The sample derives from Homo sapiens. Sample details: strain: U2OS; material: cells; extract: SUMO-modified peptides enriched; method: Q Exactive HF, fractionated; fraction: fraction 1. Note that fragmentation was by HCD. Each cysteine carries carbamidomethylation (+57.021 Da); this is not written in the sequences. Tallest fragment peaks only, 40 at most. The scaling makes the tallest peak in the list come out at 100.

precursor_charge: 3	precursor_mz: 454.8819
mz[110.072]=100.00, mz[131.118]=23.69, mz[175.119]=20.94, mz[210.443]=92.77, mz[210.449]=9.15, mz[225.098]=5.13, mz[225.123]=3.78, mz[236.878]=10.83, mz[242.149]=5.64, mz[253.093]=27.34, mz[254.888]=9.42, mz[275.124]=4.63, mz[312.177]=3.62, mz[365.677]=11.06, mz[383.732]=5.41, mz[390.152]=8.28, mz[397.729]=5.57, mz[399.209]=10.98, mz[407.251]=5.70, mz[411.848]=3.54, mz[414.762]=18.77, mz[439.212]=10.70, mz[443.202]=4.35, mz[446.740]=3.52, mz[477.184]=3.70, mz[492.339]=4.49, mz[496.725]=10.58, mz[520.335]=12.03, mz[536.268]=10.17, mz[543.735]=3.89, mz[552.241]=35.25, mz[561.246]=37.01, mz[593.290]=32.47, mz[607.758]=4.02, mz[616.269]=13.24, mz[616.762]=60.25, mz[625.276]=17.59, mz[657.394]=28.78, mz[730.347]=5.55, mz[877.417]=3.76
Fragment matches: imm H at 110.07; y1 at 175.12; HS internal at 225.10; b2-NH3 at 225.12; b2 at 242.15; y2 at 312.18; y6^2 at 365.68; y3 at 399.21; y7^2 at 439.21; y8^2 at 496.73; y4 at 536.27; y9-H2O^2 at 552.24; y9^2 at 561.25; y5 at 593.29; y10-NH3^2 at 616.76; y10^2 at 625.28; y6 at 730.35; y7 at 877.42
ID: LQEDFHGHSHR
Certainty: 99%
Formula: C58H83N21O18 | Calculated monoisotopic mass: 1361.6225 Da | Bonds covered: 10 of 10 | Organism: Homo sapiens | Observed mass: 1361.624 Da